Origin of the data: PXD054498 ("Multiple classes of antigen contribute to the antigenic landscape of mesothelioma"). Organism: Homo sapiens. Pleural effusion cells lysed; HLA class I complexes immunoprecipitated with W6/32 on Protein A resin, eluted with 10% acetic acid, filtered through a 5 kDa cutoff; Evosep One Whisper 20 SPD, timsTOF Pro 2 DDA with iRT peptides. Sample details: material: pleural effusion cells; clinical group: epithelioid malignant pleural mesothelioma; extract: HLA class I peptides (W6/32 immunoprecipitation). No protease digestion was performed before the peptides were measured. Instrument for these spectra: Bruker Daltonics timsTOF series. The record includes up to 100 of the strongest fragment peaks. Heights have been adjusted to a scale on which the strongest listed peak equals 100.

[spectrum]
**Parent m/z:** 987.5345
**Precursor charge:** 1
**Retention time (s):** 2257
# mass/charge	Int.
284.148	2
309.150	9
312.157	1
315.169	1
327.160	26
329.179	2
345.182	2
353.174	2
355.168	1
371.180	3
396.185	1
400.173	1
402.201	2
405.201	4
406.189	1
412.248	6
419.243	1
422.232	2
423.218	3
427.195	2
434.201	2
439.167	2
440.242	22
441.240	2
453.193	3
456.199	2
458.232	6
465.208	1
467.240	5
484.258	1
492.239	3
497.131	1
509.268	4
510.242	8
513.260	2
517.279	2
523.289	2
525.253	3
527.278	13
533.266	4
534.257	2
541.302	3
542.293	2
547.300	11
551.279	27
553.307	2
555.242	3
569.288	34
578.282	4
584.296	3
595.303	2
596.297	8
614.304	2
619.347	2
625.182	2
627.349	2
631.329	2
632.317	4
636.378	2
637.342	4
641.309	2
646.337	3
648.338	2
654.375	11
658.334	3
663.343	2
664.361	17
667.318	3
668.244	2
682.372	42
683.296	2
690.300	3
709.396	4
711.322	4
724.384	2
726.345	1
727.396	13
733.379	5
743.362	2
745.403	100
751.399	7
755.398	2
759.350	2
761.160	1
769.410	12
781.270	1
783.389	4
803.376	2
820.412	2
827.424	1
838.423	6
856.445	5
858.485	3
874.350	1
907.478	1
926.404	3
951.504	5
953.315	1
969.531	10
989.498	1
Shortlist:
1) ELPTQISSL [0.99]
Molecular formula: C43H74N10O16
Calculated monoisotopic mass: 986.5284 Da
Precursor error: -1.2 ppm
Bond coverage: 8 of 8
Source protein: Ras suppressor protein 1 (RSU1, Q15404)
Location: 77-85
Neutral mass: 986.527 Da
Order not shown by the fragments: none
Assignments:
745.403	y7
682.372	b6
569.288	b5
551.279	b5-H2O
327.160	int. PTQ
440.242	int. LPTQ
664.361	b6-H2O
727.396	y7-H2O
527.278	int. PTQIS
769.410	b7
547.300	y5
654.375	a6
969.531	parent-H2O
309.150	int. PTQ-H2O
751.399	b7-H2O
838.423	b8-H2O
856.445	b8
423.218	b4-H2O
858.485	y8
614.304	int. PTQISS
441.240	b4
648.338	y6
631.329	y6-NH3
329.179	int. QIS
419.243	y4